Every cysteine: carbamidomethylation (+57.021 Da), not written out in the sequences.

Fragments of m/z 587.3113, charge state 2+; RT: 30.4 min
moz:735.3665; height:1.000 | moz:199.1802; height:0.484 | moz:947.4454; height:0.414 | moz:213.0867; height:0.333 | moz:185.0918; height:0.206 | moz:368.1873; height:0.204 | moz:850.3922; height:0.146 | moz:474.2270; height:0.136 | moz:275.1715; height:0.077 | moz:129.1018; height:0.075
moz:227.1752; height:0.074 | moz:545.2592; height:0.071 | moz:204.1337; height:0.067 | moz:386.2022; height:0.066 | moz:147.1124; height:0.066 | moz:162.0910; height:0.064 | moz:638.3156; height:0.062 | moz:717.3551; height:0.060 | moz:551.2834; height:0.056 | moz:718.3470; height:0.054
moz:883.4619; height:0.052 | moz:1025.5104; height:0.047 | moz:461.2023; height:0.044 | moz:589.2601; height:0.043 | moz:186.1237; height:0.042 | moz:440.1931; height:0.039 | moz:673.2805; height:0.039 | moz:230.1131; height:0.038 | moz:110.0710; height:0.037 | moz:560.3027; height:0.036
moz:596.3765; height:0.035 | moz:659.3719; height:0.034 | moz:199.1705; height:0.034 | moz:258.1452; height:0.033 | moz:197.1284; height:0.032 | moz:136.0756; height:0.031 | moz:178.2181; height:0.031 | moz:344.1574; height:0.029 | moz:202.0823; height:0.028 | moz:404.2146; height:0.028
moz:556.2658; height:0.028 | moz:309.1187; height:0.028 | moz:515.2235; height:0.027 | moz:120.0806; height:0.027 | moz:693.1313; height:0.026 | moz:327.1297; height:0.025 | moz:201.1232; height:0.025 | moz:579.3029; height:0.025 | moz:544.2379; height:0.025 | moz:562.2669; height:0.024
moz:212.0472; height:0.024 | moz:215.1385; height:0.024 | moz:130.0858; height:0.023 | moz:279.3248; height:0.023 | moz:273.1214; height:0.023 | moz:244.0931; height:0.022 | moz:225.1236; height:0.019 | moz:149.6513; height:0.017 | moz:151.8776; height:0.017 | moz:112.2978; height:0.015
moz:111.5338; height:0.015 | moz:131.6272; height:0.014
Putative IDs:
1) LIPDPSFEQK: 99%
Mods: none; Explained intensity: 76%; Protein: Regulator of chromosome condensation, RCC1 (Fjoh_1189, A5FKP6); Protein's organism: Flavobacterium johnsoniae; Termini: one end was not made by the enzyme; Order not shown by the fragments: none
Labelled peaks: 120.0806 is imm F; 129.1018 is y1-H2O; 130.0858 is y1-NH3; 147.1124 is y1; 185.0918 is PS internal; 199.1802 is a2; 213.0867 is PD internal; 227.1752 is b2; 258.1452 is y2-NH3; 275.1715 is y2; 368.1873 is y6(2+); 386.2022 is y3-H2O; 404.2146 is y3; 461.2023 is PSFE internal; 474.2270 is y8(2+); 544.2379 is PDPSF internal; 551.2834 is y4; 589.2601 is PSFEQ internal; 638.3156 is y5; 673.2805 is PDPSFE internal; 717.3551 is y6-H2O; 718.3470 is y6-NH3; 735.3665 is y6; 850.3922 is y7; 947.4454 is y8

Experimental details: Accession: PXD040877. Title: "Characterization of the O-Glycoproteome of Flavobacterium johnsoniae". The sample derives from Flavobacterium johnsoniae UW101. Conditions of this sample: strain: UW101; extract: SDS-PAGE gel bands, trypsin digest. The protease here was trypsin. What were the spectra measured on? Orbitrap Fusion Lumos.